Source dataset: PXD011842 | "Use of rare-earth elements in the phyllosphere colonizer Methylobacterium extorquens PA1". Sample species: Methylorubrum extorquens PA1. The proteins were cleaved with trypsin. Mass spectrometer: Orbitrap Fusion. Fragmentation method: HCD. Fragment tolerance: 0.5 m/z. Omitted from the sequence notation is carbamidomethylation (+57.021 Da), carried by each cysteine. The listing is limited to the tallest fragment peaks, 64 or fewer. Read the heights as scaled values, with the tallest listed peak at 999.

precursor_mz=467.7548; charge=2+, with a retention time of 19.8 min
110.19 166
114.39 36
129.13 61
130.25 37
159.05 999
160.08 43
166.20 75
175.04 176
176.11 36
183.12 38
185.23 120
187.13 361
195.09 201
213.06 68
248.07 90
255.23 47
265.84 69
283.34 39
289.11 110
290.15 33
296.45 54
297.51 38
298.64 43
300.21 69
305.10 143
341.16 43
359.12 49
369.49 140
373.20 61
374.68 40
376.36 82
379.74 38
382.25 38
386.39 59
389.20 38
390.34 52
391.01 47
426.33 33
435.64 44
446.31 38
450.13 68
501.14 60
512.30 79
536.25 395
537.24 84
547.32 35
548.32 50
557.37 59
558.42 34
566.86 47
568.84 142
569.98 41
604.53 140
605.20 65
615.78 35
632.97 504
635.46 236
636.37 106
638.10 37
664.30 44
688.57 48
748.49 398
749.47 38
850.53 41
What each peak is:
248.07	y2 +TK
376.36	y3 +Q
536.25	y4 +C
635.46	y5 +V
748.49	y6 +L
187.13	b2 +SV
300.21	b3 +L
129.13	y1-H2O
159.05	a2
537.24	y4 isotope
636.37	y5 isotope
749.47	y6 isotope
Rank 1: SVLVCQTK
How sure: 98%
PTMs: only the fixed ones; Precursor mass error: -0.3 ppm; Bonds covered: 5 of 7; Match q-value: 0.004; Taxon: Methylorubrum extorquens; Measured neutral mass: 933.495 Da; Residues whose order the peaks leave open: S1-V2, T7-K8